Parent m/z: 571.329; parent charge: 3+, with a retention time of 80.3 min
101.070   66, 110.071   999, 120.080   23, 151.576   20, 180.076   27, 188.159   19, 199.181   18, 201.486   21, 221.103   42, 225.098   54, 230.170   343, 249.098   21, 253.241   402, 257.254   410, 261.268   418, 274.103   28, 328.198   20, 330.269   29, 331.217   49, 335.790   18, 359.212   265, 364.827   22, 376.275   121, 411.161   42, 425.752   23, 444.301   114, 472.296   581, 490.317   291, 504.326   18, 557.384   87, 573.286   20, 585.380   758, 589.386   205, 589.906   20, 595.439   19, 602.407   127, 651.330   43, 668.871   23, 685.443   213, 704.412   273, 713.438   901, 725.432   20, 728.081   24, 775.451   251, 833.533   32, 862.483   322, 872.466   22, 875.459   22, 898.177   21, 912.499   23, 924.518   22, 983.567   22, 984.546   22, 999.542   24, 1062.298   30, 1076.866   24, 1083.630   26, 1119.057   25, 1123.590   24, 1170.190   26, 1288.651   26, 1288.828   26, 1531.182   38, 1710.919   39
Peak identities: 376.275 y1 +K[TMT6plex], 490.317 y2 +N, 589.386 y3 +V, 704.412 y4 +D, 775.451 y5 +A, 862.483 y6 +S, 999.542 y7 +H, 359.212 b1 +[TMT6plex]-E, 472.296 b2 +L, 585.380 b3 +I, 713.438 b4 +Q, 425.752 b5^2 +H, 1123.590 b8 +SAD, 668.871 y10-17^2, 331.217 a1, 444.301 a2, 557.384 a3, 685.443 a4, 225.098 internal HS, 274.103 internal SAD, 411.161 internal HSAD, 101.070 Imm-Q, 110.071 Imm-H, 230.170 cleaved tag
Assignment: [TMT6plex]-ELIQHSADVNK[TMT6plex]
Match confidence: weak, 50%
Also possible: [TMT6plex]-ELLQHSADVNK[TMT6plex], weak, 50%
I/L variants: identical fragment masses.

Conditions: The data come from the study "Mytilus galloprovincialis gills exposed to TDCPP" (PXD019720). organism=Mytilus galloprovincialis. Sample details: run type: fraction series; material: gills; mixed conditions: control, solvent control (acetone) and TDCPP 10 µg/L at 7 and 28 days; extract: high pH reversed-phase peptide fraction; fraction: fraction 4. Protein cleavage by trypsin. Source instrument: LTQ Orbitrap Elite.